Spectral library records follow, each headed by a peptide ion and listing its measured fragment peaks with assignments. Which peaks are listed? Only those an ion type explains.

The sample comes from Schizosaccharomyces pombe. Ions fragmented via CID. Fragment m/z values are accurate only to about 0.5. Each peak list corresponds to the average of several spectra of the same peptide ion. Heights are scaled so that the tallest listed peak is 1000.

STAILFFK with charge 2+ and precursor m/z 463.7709
189.1 | 51 = b2
242.1 | 38 = b3-H2O
294.2 | 27 = y2
373.2 | 56 = b4
454.7 | 1000 = precursor-H2O^2
486.4 | 28 = b5
554.3 | 86 = y4
667.4 | 104 = y5
738.4 | 367 = y6
ID confidence: confident

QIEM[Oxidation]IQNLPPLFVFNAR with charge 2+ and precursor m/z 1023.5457
507.4 | 36 = y4
606.5 | 38 = y5
753.4 | 59 = y6
963.6 | 29 = y8
968.6 | 94 = b8-H2O
969.5 | 350 = b8-NH3
970.6 | 129 = b8-NH3 isotope
986.6 | 110 = b8
987.6 | 53 = b8 isotope
1043.6 | 21 = y9-NH3
1060.6 | 1000 = y9
1061.7 | 440 = y9 isotope
1173.6 | 77 = y10
1174.7 | 36 = y10 isotope
1287.7 | 63 = y11
1288.8 | 21 = y11 isotope
1415.6 | 51 = y12
ID confidence: confident

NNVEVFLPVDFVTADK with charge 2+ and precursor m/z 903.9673
328.2 | 47 = b3
434.3 | 27 = y4
457.3 | 36 = b4
538.3 | 31 = b5-H2O
539.3 | 40 = b5-NH3
556.3 | 75 = b5
557.3 | 11 = b5 isotope
680.4 | 21 = y6
685.4 | 39 = b6-H2O
686.3 | 92 = b6-NH3
687.4 | 19 = b6-NH3 isotope
703.4 | 83 = b6
704.4 | 18 = b6 isotope
795.4 | 33 = y7
798.5 | 81 = b7-H2O
799.4 | 277 = b7-NH3
800.4 | 56 = b7-NH3 isotope
816.4 | 217 = b7
817.4 | 44 = b7 isotope
991.4 | 1000 = y9
992.5 | 210 = y9 isotope
1104.5 | 365 = y10
1105.6 | 99 = y10 isotope
1251.6 | 442 = y11
1252.6 | 131 = y11 isotope
1350.7 | 148 = y12
1351.7 | 51 = y12 isotope
1373.6 | 34 = b12
1374.6 | 15 = b12 isotope
1479.7 | 165 = y13
1480.7 | 65 = y13 isotope
1545.8 | 21 = b14
1578.7 | 28 = y14
1579.7 | 15 = y14 isotope
1660.8 | 20 = b15
1661.7 | 11 = b15 isotope
ID confidence: confident

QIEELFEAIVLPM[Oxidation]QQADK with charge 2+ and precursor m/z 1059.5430
483.1 | 30 = b4-NH3
596.2 | 19 = b5-NH3
833.4 | 1000 = y7
834.5 | 194 = y7 isotope
872.5 | 20 = b7-NH3
889.5 | 21 = b7
928.4 | 25 = y8-H2O
946.4 | 865 = y8
947.6 | 235 = y8 isotope
960.5 | 64 = b8
1027.5 | 34 = y9-H2O
1045.4 | 368 = y9
1046.5 | 91 = y9 isotope
1154.5 | 70 = b10-H2O
1155.8 | 138 = b10-NH3
1156.7 | 41 = b10-NH3 isotope
1158.7 | 97 = y10
1159.7 | 22 = y10 isotope
1172.5 | 604 = b10
1173.6 | 228 = b10 isotope
1229.6 | 32 = y11
1267.6 | 47 = b11-H2O
1285.7 | 468 = b11
1286.7 | 122 = b11 isotope
1505.7 | 35 = y13
1657.8 | 34 = b14
ID confidence: confident

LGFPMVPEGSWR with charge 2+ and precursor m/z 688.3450
318.0 | 23 = b3
505.3 | 40 = y4
530.0 | 781 = y9^2
546.1 | 64 = b5
603.5 | 403 = y10^2
634.2 | 13 = y5
645.2 | 724 = b6
646.3 | 183 = b6 isotope
731.3 | 1000 = y6
732.3 | 255 = y6 isotope
830.4 | 130 = y7
831.5 | 41 = y7 isotope
961.5 | 43 = y8
962.4 | 25 = y8 isotope
1058.4 | 353 = y9
1059.5 | 125 = y9 isotope
ID confidence: confident